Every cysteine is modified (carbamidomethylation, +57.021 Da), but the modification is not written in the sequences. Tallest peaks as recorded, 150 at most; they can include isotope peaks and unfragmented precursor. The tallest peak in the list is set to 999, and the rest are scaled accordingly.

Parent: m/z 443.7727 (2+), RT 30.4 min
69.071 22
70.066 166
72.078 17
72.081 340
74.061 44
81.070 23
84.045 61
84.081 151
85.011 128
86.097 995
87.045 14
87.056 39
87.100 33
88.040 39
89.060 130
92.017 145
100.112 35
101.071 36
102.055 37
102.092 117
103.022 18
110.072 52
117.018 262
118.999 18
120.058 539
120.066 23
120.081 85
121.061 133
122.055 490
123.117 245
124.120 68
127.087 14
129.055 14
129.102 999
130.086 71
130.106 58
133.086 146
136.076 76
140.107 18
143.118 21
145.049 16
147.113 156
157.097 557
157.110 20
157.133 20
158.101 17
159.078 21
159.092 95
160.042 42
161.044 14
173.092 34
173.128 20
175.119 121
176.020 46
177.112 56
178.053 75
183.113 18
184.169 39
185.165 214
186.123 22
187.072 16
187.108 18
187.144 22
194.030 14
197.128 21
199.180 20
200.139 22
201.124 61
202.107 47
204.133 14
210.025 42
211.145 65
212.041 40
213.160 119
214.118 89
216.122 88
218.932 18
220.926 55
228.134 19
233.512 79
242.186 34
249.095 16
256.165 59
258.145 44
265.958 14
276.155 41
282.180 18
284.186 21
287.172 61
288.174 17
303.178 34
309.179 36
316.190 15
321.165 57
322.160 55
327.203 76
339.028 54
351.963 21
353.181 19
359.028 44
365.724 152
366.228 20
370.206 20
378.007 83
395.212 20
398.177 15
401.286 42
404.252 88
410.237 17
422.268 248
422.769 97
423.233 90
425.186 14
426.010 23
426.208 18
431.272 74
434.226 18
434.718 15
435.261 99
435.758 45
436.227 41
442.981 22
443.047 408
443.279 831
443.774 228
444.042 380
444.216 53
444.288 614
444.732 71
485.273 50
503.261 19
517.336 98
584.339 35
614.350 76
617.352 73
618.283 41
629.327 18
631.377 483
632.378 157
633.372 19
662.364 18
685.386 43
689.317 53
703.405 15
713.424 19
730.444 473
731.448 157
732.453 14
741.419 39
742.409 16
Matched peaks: y1 +K 147.113, y2 +E 276.155, y3 +K 404.252, y4 +L 517.336, y5 +N 631.377, y5++ 316.190, y6 +V 730.444, y6++ 365.724, b1 +(+43.01)-I 157.097, b2 +V 256.165, b3 +N 370.206, y1-NH3 130.086, y2-H2O 258.145, y5-NH3 614.350, y6-NH3 713.424, b3-NH3 353.181, a1 129.102, precursor-NH3++ 435.261, precursor++ 443.774, internal VN-CO 186.123, internal NL-CO 200.139, internal VN 214.118, internal NL 228.134, internal LK 242.186, internal VNL 327.203, internal NLKE 485.273, Imm-V 72.081, Imm-E-H2O 84.045, Imm-K-NH3 84.081, Imm-L/I 86.097, Imm-N 87.056, Imm-E 102.055, Imm-L/I iso1 87.100, a1 iso1 130.106, b1 iso1 158.101, y6++ iso1 366.228, y5 iso1 632.378, y6 iso1 731.448, y6 iso2 732.453
Putative peptide: (+43.01)-IVNLKEK
Posterior probability: 0.85
Modified residues: carbamylation on the N-terminus
Formula: C39H71N11O12
Theoretical neutral mass: 885.5284 Da
Mass error: +2.8 ppm
Share of listed intensity explained: 41%
Protein match: Fibrinogen gamma chain (FGG, P02679)
Protein positions: 147-153
Residues the ladder does not order: none

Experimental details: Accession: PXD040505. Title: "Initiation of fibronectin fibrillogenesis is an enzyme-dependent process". The sample material stems from Homo sapiens. The proteins were cleaved with trypsin. Fragmentation = HCD.